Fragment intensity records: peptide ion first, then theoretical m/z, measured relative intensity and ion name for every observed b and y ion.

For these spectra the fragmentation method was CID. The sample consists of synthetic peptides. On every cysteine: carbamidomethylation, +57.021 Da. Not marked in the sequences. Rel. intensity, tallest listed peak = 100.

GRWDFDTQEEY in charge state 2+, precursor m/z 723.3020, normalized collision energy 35
-----
(311.124) 4.0 (y2)
(440.166) 5.0 (y3)
(503.723) 2.0 (b8^2)
(515.236) 6.0 (b4)
(568.225) 18.0 (y4)
(632.765) 100.0 (b10^2)
(662.305) 14.0 (b5)
(669.273) 7.0 (y5)
(694.791) 2.0 (y10^2)
(777.331) 13.0 (b6)
(784.300) 4.0 (y6)
(878.379) 12.0 (b7)
(931.368) 2.0 (y7)
(1006.438) 22.0 (b8)
(1135.480) 23.0 (b9)
(1232.474) 3.0 (y9)
(1264.523) 9.0 (b10)
-----

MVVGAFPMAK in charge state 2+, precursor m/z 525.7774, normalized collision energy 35
-----
(231.116) 32.0 (b2)
(330.185) 13.0 (b3)
(387.206) 3.0 (b4)
(410.723) 22.0 (y8^2)
(446.243) 9.0 (y4)
(458.243) 10.0 (b5)
(460.257) 2.0 (y9^2)
(593.312) 16.0 (y5)
(605.312) 6.0 (b6)
(664.349) 8.0 (y6)
(721.370) 47.0 (y7)
(820.439) 100.0 (y8)
(904.442) 3.0 (b9)
(919.507) 3.0 (y9)
-----

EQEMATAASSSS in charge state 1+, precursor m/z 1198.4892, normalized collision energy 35
-----
(438.183) 3.4 (y5)
(509.220) 1.1 (y6)
(589.229) 4.5 (b5)
(610.268) 12.5 (y7)
(681.305) 14.8 (y8)
(690.276) 14.8 (b6)
(761.313) 45.5 (b7)
(812.345) 9.1 (y9)
(832.351) 100.0 (b8)
(919.383) 63.6 (b9)
(941.388) 9.1 (y10)
(1006.415) 50.0 (b10)
(1093.447) 56.8 (b11)
-----

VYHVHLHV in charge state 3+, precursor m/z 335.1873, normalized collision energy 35
-----
(118.086) 2.0 (y1)
(255.145) 1.0 (y2)
(263.139) 4.0 (b2)
(302.682) 4.0 (y5^2)
(318.666) 2.0 (b5^2)
(368.229) 2.0 (y3)
(371.211) 45.0 (y6^2)
(400.198) 3.0 (b3)
(443.738) 10.0 (b7^2)
(452.743) 100.0 (y7^2)
(505.288) 2.0 (y4)
(604.357) 3.0 (y5)
-----

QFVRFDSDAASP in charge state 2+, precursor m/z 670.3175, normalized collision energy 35
-----
(203.103) 3.0 (y2)
(440.719) 1.0 (b7^2)
(498.233) 1.0 (b8^2)
(531.304) 1.0 (b4)
(533.751) 3.0 (b9^2)
(569.270) 9.0 (b10^2)
(606.288) 2.0 (y11^2)
(612.786) 100.0 (b11^2)
(662.263) 13.0 (y7)
(793.399) 2.0 (b6)
(995.458) 2.0 (b8)
(1066.495) 3.0 (b9)
(1137.532) 16.0 (b10)
(1224.564) 14.0 (b11)
-----

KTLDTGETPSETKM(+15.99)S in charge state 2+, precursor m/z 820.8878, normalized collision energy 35
-----
(253.085) 9.4 (y2)
(343.234) 3.1 (b3)
(381.180) 12.5 (y3)
(458.261) 56.2 (b4)
(482.228) 31.2 (y4)
(541.737) 9.4 (y10^2)
(559.309) 9.4 (b5)
(611.271) 6.2 (y5)
(616.330) 6.2 (b6)
(694.849) 12.5 (b13^2)
(698.303) 6.2 (y6)
(745.373) 56.2 (b7)
(756.840) 12.5 (y14^2)
(768.367) 34.4 (b14^2)
(795.355) 100.0 (y7)
(846.420) 81.2 (b8)
(896.403) 56.2 (y8)
(943.473) 3.1 (b9)
(1025.446) 6.2 (y9)
(1030.505) 12.5 (b10)
(1082.467) 28.1 (y10)
(1159.548) 65.6 (b11)
(1183.515) 100.0 (y11)
(1260.595) 46.9 (b12)
(1298.542) 18.8 (y12)
(1388.690) 68.8 (b13)
(1411.626) 12.5 (y13)
(1512.673) 18.8 (y14)
-----